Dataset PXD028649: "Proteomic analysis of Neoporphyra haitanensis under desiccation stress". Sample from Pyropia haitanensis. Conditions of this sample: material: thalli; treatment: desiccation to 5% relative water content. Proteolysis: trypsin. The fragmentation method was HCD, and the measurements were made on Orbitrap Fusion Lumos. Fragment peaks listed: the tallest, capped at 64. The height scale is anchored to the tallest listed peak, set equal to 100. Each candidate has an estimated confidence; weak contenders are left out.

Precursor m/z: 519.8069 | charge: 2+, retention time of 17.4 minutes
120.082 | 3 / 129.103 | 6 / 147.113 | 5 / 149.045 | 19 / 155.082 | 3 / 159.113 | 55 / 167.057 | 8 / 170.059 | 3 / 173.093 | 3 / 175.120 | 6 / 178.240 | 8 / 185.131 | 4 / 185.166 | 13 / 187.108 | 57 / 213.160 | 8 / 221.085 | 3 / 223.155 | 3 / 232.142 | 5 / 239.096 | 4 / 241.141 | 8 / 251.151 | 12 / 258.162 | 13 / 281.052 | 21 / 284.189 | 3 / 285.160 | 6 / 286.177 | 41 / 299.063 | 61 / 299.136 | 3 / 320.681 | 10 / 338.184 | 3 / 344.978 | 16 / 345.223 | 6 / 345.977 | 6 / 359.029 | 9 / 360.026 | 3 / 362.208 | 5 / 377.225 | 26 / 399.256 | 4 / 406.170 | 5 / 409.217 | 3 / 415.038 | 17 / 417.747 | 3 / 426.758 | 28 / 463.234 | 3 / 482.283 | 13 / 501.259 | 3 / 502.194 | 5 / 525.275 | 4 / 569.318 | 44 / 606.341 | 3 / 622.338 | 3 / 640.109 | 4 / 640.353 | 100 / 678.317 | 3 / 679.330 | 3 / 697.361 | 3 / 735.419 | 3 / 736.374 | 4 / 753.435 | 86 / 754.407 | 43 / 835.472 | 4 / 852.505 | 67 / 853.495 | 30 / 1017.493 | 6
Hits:
#1 SVVLASHLGR	99%
Chemical formula: C45H79N15O13 | Monoisotopic mass: 1037.5982 Da | Matched intensity: 64% | Cleavages seen: 8 of 9
Ions assigned:
- a(2), 159.113
- y(1), 175.120
- internal LA, 185.131
- internal VL-CO, 185.166
- b(2), 187.108
- internal VL, 213.160
- internal HL-CO, 223.155
- y(2), 232.142
- internal HL, 251.151
- y(5)++, 285.160
- b(3), 286.177
- y(6)++, 320.681
- internal SHL, 338.184
- y(3), 345.223
- y(7)++, 377.225
- b(4), 399.256
- y(8)-H2O++, 417.747
- y(8)++, 426.758
- y(4), 482.283
- y(5), 569.318
- y(6)-H2O, 622.338
- y(6), 640.353
- y(7)-H2O, 735.419
- y(7), 753.435
- y(8)-NH3, 835.472
- y(8), 852.505